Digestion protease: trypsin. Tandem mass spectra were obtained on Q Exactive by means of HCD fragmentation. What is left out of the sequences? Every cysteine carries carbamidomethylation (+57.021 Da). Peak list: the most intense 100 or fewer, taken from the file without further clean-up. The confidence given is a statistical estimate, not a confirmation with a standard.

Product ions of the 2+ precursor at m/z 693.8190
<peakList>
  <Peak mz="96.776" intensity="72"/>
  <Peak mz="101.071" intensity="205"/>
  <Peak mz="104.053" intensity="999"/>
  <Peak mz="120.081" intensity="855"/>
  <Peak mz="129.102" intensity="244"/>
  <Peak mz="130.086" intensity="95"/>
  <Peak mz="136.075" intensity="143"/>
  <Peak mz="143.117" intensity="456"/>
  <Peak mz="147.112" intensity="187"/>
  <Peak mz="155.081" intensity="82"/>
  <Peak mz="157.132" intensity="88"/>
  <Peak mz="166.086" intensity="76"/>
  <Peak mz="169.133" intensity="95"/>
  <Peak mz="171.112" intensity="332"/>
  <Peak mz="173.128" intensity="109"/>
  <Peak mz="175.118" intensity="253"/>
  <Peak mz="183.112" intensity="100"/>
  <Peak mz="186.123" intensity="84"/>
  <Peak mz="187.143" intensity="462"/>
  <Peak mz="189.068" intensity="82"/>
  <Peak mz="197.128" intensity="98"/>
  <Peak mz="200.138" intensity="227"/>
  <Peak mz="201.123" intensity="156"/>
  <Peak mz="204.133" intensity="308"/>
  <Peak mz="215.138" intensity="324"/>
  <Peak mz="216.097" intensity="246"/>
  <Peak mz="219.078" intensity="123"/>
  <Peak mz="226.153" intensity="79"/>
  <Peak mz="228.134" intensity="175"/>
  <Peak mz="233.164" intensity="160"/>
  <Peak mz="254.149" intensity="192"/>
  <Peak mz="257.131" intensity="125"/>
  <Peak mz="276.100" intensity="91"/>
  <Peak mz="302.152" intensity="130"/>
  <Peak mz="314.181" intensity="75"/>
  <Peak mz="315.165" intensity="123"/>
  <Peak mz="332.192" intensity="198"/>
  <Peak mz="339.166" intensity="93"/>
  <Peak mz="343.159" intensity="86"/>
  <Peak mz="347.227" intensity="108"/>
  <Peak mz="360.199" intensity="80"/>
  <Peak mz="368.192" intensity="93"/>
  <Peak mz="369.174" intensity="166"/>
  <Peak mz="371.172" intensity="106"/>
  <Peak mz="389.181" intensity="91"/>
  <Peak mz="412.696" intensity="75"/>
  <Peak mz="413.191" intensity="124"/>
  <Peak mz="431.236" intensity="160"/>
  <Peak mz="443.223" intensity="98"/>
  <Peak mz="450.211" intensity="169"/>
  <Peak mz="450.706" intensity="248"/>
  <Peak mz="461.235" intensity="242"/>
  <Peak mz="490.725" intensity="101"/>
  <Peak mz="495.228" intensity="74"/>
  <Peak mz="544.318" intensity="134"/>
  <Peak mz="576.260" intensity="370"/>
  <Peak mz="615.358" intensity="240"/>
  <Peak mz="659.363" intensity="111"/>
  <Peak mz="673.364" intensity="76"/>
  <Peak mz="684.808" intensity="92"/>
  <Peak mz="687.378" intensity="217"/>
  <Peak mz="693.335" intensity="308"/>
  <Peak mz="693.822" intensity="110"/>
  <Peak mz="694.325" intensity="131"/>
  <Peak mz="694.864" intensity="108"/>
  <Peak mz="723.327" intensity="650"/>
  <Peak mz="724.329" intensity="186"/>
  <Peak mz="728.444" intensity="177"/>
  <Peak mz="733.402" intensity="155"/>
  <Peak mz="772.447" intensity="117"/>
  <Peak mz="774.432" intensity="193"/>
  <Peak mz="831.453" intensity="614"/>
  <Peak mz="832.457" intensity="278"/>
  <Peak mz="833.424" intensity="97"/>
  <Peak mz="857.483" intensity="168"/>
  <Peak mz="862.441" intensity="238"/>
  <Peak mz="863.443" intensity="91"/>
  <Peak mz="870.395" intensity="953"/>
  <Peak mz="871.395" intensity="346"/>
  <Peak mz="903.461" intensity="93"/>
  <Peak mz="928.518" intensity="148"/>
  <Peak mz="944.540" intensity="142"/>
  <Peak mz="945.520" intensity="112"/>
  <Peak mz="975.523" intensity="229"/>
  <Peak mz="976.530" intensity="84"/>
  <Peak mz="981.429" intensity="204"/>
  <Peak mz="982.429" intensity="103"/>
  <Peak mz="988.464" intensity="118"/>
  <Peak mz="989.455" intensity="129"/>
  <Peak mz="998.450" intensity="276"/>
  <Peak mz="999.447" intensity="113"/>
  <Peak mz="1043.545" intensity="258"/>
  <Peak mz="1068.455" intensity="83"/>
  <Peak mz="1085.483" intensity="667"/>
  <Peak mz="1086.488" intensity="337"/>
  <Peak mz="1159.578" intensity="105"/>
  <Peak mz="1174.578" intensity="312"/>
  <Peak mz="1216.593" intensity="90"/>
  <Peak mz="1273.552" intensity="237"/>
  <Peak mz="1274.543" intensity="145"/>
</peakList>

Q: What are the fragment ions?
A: immonium M 104.053 | y7 870.395 | immonium F 120.081 | y9 1085.483 | y6 723.327 | a2 143.117 | y5 576.260 | y7 13C 871.395 | y9 13C 1086.488 | b2 171.112 | y2 204.133 | y8 998.450 | SQ internal 216.097 | y1-H2O 129.102 | y4 461.235 | y11 1273.552 | immonium Q 101.071 | y8-NH3 981.429 | y3 332.192 | y1 147.112 | y6 13C 724.329 | precursor++ 13C 694.325 | b3 302.152 | MS internal 219.078 | y3-NH3 315.165 | y8 13C 999.447 | precursor++ 693.822 | b4-H2O 371.172 | y8-NH3 13C 982.429 | y8-H2O++ 490.725 | y4-H2O 443.223 | y1-NH3 130.086 | precursor-H2O++ 684.808 | b4 389.181 | GMS internal 276.100 | y2-H2O 186.123 | y9-NH3 1068.455 | GM internal 189.068 | y3-H2O 314.181

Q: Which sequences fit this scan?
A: LGMSQFFDEQGK (99%)

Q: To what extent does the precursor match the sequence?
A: theoretical_mz=693.8216; error=-3.7 ppm.

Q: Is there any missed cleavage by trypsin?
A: None present.

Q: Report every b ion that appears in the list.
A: b2, b3 and b4.